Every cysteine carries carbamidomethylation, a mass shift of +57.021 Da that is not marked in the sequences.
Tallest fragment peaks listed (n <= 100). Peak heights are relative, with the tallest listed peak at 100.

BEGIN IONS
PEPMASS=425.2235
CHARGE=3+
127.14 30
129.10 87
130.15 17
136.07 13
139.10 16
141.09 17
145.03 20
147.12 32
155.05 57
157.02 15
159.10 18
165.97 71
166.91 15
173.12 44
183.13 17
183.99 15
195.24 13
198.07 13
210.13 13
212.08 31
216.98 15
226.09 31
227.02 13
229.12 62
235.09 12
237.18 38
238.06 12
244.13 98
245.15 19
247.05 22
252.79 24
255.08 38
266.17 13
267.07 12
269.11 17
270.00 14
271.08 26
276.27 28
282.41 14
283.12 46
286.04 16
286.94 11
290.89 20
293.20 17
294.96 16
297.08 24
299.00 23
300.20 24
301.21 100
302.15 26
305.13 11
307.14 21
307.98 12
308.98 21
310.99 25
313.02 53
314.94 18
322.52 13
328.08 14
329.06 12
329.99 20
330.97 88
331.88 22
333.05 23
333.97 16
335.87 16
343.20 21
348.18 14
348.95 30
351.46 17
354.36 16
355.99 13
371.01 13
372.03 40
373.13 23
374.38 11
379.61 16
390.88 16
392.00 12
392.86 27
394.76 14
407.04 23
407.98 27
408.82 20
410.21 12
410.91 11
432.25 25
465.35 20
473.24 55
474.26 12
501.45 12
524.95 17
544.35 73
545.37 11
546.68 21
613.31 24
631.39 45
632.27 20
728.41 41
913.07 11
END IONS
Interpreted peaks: {"147.12": "y1", "244.13": "y2", "301.21": "y3", "473.24": "y5", "237.18": "y5++", "544.35": "y6", "631.39": "y7", "728.41": "y8", "247.05": "b2", "432.25": "b4", "129.10": "y1-H2O", "226.09": "y2-H2O", "283.12": "y3-H2O", "229.12": "b2-H2O", "474.26": "y5 isotope", "545.37": "y6 isotope", "632.27": "y7 isotope"}
Potential peptides:
- VM[Oxidation]KGNPSATAGPK (firm, 99%)
Modifications: oxidation on M2
Calculated monoisotopic mass: 1272.6496 Da
Precursor error: -0.7 ppm
Intensity explained: 32%
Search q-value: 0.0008
Source protein: Neuronal migration protein doublecortin (Dcx, Q9ESI7)
Residues: 273-285
Organism: Rattus norvegicus
Observed mass: 1272.649 Da

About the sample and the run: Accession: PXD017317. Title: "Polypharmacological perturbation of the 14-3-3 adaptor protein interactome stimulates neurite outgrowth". Source species: Rattus norvegicus. The sample: material: cortical neuron lysate; time: 7 days in vitro; extract: GST-14-3-3 epsilon pull-down. Proteins were cut into peptides with trypsin. Mass spectrometer used: Orbitrap Fusion. Expect fragment mass errors of up to 0.5 m/z.